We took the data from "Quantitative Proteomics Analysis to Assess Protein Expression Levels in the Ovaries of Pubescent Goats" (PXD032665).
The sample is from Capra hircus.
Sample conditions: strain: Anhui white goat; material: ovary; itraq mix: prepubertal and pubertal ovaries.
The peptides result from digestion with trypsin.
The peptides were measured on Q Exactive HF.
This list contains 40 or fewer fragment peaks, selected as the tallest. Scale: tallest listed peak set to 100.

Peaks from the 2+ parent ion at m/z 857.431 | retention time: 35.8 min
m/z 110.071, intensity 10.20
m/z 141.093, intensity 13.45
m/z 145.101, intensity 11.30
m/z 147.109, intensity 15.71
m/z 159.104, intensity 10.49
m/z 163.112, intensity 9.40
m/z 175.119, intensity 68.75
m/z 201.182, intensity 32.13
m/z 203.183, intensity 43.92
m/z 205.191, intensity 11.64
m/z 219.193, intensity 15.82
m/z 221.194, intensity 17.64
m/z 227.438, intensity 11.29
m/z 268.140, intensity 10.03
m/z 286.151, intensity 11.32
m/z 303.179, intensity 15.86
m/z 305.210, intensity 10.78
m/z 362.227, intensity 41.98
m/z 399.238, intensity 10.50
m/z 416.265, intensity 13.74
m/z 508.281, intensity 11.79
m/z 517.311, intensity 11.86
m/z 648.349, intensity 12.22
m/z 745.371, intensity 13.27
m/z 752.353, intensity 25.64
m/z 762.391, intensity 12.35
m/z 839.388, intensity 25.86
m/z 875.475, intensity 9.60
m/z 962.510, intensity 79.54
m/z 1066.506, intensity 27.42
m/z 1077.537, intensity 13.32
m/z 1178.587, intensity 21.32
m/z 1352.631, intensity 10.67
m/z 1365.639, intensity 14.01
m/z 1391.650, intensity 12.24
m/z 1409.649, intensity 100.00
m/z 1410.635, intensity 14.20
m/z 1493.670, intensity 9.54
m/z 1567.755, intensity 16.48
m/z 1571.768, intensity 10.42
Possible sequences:
1. [iTRAQ8plex]-GC[Propionamide]TDSLNMTLQR 0.90
Mods: an iTRAQ 8-plex tag on the N-terminus and propionamide on C2
Molecular formula: C62[13C]7H120N21[15N]O24S2
Theoretical neutral mass: 1712.8492 Da
Cleavages seen: 11 of 11
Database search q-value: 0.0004
Source protein: PDZ and LIM domain 5 (PDLIM5, A0A452DY60)
Protein's organism: Capra hircus
Observed mass: 1712.847 Da
Residues whose order the peaks leave open: none
Peak assignments:
m/z 110.071, intensity 10.20, annotation unknown
m/z 141.093, intensity 13.45, annotation unknown
m/z 145.101, intensity 11.30, annotation unknown
m/z 147.109, intensity 15.71, annotation unknown
m/z 159.104, intensity 10.49, annotation unknown
m/z 163.112, intensity 9.40, annotation unknown
m/z 175.119, intensity 68.75, annotation y1
m/z 201.182, intensity 32.13, annotation unknown
m/z 203.183, intensity 43.92, annotation unknown
m/z 205.191, intensity 11.64, annotation unknown
m/z 219.193, intensity 15.82, annotation unknown
m/z 221.194, intensity 17.64, annotation unknown
m/z 227.438, intensity 11.29, annotation unknown
m/z 268.140, intensity 10.03, annotation unknown
m/z 286.151, intensity 11.32, annotation y2-NH3
m/z 303.179, intensity 15.86, annotation y2
m/z 305.210, intensity 10.78, annotation unknown
m/z 362.227, intensity 41.98, annotation unknown
m/z 399.238, intensity 10.50, annotation y3-NH3
m/z 416.265, intensity 13.74, annotation y3
m/z 508.281, intensity 11.79, annotation a2
m/z 517.311, intensity 11.86, annotation y4
m/z 648.349, intensity 12.22, annotation y5
m/z 745.371, intensity 13.27, annotation y6-NH3
m/z 752.353, intensity 25.64, annotation b4
m/z 762.391, intensity 12.35, annotation y6
m/z 839.388, intensity 25.86, annotation b5
m/z 875.475, intensity 9.60, annotation y7
m/z 962.510, intensity 79.54, annotation y8
m/z 1066.506, intensity 27.42, annotation b7
m/z 1077.537, intensity 13.32, annotation y9
m/z 1178.587, intensity 21.32, annotation y10
m/z 1352.631, intensity 10.67, annotation y11
m/z 1365.639, intensity 14.01, annotation unknown
m/z 1391.650, intensity 12.24, annotation unknown
m/z 1409.649, intensity 100.00, annotation unknown
m/z 1410.635, intensity 14.20, annotation unknown
m/z 1493.670, intensity 9.54, annotation unknown
m/z 1567.755, intensity 16.48, annotation unknown
m/z 1571.768, intensity 10.42, annotation unknown